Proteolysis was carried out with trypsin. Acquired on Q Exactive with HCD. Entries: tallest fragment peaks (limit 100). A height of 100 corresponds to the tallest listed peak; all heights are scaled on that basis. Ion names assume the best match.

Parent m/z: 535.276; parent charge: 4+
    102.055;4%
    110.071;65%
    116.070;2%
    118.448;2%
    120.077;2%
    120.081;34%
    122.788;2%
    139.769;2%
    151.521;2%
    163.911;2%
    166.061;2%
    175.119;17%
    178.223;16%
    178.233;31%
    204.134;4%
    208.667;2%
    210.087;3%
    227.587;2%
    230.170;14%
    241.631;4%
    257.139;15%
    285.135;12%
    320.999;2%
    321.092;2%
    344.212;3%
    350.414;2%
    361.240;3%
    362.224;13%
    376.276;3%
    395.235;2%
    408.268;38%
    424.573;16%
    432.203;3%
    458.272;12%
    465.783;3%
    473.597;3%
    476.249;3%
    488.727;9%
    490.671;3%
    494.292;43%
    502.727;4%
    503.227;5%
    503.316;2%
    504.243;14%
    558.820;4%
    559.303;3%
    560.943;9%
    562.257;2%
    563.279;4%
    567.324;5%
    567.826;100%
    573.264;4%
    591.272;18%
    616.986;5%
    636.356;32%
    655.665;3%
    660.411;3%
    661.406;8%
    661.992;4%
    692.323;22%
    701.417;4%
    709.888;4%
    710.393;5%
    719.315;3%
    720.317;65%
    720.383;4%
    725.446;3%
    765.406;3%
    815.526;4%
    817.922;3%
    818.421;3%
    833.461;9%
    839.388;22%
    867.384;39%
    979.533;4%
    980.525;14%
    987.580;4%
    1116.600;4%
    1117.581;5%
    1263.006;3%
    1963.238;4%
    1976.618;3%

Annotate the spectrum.
175.12: y1+ +R, 458.27: y4+ +PVS, 815.53: y5+ +K[+229.1629], 408.27: y5++, 465.78: y6++ +D, 987.58: y7+ +G, 494.29: y7++, 567.83: y8++ +F, 636.36: y9++ +H, 424.57: y9+++, 709.89: y10++ +F, 473.60: y10+++, 817.92: y12++ +SE, 344.21: b2+ +[+229.1629]-GG, 504.24: b3+ +C[+57.0215], 591.27: b4+ +S, 720.32: b5+ +E, 867.38: b6+ +F, 502.73: b7++ +H, 560.94: b11+++, 558.82: y8-H2O++, 765.41: y11-H2O++, 573.26: b4-H2O+, 476.25: a3+, 563.28: a4+, 692.32: a5+, 839.39: a6+, 257.14: internal FH-CO, 285.14: internal FH, 432.20: internal FHF, 102.06: imm. E, 110.07: imm. H, 120.08: imm. F, 230.17: tag ion, 503.23: b7++ 13C, 710.39: y10++ 13C, 818.42: y12++ 13C

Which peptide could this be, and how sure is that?
[+229.1629]-GGC[+57.0215]SEFHFGDK[+229.1629]PVSR
ID confidence: 99%

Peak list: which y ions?
y1, y4, y5, y6, y7, y8, y9, y10 and y12.

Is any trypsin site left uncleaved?
No missed cleavages.